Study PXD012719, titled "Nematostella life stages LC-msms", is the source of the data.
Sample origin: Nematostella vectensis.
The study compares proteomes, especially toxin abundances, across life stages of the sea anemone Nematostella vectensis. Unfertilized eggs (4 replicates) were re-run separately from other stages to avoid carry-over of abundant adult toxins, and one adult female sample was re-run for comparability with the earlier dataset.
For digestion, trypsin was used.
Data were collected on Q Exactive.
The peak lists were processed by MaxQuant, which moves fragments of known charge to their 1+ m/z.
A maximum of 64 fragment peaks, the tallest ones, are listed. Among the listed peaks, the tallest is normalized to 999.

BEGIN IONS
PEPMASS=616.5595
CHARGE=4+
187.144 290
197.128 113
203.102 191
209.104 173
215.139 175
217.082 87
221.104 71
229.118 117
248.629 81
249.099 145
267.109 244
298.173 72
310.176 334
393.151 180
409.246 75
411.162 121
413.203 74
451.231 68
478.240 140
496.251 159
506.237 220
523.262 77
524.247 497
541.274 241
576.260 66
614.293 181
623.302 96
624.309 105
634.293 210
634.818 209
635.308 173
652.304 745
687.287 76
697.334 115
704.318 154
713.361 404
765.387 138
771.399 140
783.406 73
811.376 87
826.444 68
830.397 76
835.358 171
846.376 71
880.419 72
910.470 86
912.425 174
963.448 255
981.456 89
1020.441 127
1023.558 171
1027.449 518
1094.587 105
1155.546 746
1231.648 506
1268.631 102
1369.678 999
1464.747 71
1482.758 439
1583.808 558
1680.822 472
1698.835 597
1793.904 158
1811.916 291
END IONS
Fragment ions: 1369.678 = y11, 1155.546 = y9, 652.304 = b6, 1698.835 = y14, 1583.808 = y13, 1027.449 = y8, 524.247 = b5, 1680.822 = y14-H2O, 1482.758 = y12, 310.176 = y2, 1811.916 = y15, 187.144 = TL-CO internal, 963.448 = b9-H2O, 267.109 = b2, 506.237 = b5-H2O, 634.293 = b6-H2O, 634.818 = y10²⁺, 393.151 = b4-H2O, 215.139 = TL internal, 912.425 = y7, 496.251 = a5, 1793.904 = y15-H2O, 249.099 = b2-H2O, 765.387 = b7, 411.162 = b4, 229.118 = LD internal, 697.334 = y5, 197.128 = TL-H2O internal, 624.309 = a6, 1268.631 = y10, 981.456 = b9, 811.376 = y6, 217.082 = DT internal, 409.246 = y3, 783.406 = y13-H2O²⁺, 880.419 = b8, 1464.747 = y12-H2O
Suggested sequence: EHSGLQLDTLTLKDTNC[Carbamidomethyl]QVYK
Probability correct: 0.99
Mods: carbamidomethylation on C17; Formula: C105H171N29O37S; Bond coverage: 16 of 20; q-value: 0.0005; From protein: ZP domain-containing protein (NEMVEDRAFT_v1g204835, A7S0C8); Residues: 84-104; Observed mass: 2462.209 Da; Residues the ladder does not order: E1-H2, S3-G4, C17-Q18, Y20-K21